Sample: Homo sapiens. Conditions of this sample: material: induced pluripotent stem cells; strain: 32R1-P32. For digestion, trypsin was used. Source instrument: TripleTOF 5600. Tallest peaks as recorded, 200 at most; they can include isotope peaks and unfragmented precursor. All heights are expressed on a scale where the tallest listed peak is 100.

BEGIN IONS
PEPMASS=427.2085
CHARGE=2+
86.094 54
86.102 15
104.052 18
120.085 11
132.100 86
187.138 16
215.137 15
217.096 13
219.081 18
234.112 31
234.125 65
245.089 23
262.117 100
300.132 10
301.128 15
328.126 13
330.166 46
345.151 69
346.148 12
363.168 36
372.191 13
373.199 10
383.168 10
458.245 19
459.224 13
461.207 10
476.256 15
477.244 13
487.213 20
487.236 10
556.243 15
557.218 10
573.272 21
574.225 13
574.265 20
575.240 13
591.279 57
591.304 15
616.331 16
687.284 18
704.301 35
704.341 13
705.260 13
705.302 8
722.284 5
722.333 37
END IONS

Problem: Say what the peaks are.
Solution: 132.10 (y1 +I), 262.12 (b2 +NF), 363.17 (b3 +T), 476.26 (b4 +L), 591.28 (b5 +D), 722.33 (b6 +M), 245.09 (b2-NH3), 345.15 (b3-H2O), 458.25 (b4-H2O), 459.22 (b4-NH3), 573.27 (b5-H2O), 704.30 (b6-H2O), 234.13 (a2), 330.17 (int(TLD)), 461.21 (int(TLDM)), 86.09 (imm(L/I)), 104.05 (imm(M)), 705.30 (b6-H2O isotope)

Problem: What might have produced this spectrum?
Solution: NFTLDMI (confident, 98%)

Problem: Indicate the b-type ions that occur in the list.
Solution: b2, b3, b4, b5 and b6.